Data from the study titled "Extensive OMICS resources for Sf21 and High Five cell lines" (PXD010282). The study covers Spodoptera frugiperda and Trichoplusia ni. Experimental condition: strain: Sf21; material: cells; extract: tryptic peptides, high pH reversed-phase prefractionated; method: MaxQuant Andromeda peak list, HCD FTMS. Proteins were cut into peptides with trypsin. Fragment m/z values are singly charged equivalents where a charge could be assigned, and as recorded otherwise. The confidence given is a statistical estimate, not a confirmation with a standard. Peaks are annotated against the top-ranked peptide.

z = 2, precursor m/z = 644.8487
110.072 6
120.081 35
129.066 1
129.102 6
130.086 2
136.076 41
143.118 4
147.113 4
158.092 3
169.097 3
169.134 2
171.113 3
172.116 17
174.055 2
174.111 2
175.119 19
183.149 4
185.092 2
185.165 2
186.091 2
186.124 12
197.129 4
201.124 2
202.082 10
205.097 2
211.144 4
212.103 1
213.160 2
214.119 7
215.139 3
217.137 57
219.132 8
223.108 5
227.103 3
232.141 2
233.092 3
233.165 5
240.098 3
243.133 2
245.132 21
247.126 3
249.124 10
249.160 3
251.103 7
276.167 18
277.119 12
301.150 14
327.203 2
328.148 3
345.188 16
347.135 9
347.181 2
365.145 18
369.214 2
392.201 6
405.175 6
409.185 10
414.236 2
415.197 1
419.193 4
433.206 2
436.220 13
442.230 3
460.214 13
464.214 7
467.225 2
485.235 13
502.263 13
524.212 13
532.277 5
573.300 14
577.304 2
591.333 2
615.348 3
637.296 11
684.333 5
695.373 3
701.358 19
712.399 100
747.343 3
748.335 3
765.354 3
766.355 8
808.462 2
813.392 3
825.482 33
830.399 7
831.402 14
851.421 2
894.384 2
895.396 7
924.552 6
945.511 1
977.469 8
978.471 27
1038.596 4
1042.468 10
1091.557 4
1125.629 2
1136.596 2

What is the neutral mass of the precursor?
1287.683 Da, found by subtracting 1.00728 from the m/z and multiplying the difference by 2.

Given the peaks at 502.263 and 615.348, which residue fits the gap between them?
The two peaks differ by 113.085; this matches leucine or isoleucine (L/I), residue mass 113.084.

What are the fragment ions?
136.076 = imm(Y) | 158.092 = y1-NH3 | 175.119 = y1 | 223.108 = a2 | 233.092 = b2-H2O | 251.103 = b2 | 276.167 = y2 | 301.150 = int(SNV) | 327.203 = int(NVL) | 328.148 = int(PET) | 347.135 = b3-H2O | 365.145 = b3 | 414.236 = int(SNVL) | 436.220 = a4 | 464.214 = b4 | 485.235 = y4-NH3 | 502.263 = y4 | 577.304 = b5 | 615.348 = y5 | 695.373 = y6-NH3 | 712.399 = y6 | 808.462 = y7-NH3 | 825.482 = y7 | 924.552 = y8 | 1038.596 = y9 | 1125.629 = y10

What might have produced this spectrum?
YSNVLPLPETR
ID confidence: near certain, 99%
Other contenders: -

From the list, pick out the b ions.
b2, b3, b4 and b5.